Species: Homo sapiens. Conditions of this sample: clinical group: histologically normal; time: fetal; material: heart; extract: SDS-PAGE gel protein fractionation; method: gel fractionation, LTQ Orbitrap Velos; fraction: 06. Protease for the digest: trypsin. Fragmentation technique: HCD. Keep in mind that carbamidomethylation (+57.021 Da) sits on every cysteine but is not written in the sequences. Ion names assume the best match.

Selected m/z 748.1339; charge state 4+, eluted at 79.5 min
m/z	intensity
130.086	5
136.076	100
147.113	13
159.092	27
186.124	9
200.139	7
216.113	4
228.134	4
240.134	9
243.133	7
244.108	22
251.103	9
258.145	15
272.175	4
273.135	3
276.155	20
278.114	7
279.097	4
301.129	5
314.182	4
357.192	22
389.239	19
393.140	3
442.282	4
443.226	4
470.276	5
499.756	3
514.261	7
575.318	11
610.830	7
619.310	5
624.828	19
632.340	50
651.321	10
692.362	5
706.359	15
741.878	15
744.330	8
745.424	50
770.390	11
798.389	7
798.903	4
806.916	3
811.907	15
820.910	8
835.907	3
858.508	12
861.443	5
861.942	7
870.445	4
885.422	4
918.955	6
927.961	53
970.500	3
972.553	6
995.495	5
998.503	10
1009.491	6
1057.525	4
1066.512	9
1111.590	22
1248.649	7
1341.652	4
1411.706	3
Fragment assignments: 136.076 is imm Y, 927.961 is b17++, 745.424 is y6+, 632.340 is y5+, 159.092 is imm W, 1111.590 is b10+, 357.192 is int LGW, 244.108 is int GW, 276.155 is y2+, 624.828 is b11++, 389.239 is y3+, 811.907 is b15-H2O++, 741.878 is b13++, 706.359 is b12++, 258.145 is y2-H2O+, 147.113 is y1+, 858.508 is y7+, 575.318 is y4+, 770.390 is b14++, 998.503 is b9+, 651.321 is b6+, 251.103 is int DY-CO, 1066.512 is b19++, 186.124 is b2+, 820.910 is b15++, 1248.649 is b11+, 278.114 is int YN, 514.261 is b5+, 200.139 is int NI-CO, 861.942 is b16-H2O++ isotope, 243.133 is int LE, 798.389 is b7+, 972.553 is y8+, 1009.491 is b18++, 918.955 is b17-H2O++, 470.276 is int ILGW, 301.129 is int HY, 861.443 is b16-H2O++, 130.086 is y1-NH3+, 216.113 is int GW-CO, 870.445 is b16++, 279.097 is int DY, 228.134 is int NI, 314.182 is b3+, 885.422 is b8+, 443.226 is b4+, 1411.706 is b12+, 499.756 is b9++, 393.140 is int DYN, 273.135 is int HY-CO
Possible peptides:
1. GKQEAHFSLIHYAGTVDYNILGWLEK, very high
Modified residues: none; Chemical formula: C139H205N35O39; Monoisotopic mass: 2988.5134 Da; Precursor error: -2.3 ppm; Share of listed intensity explained: 91%; Cleavages seen: 24 of 25; Protein's organism: Homo sapiens; Neutral mass: 2988.506 Da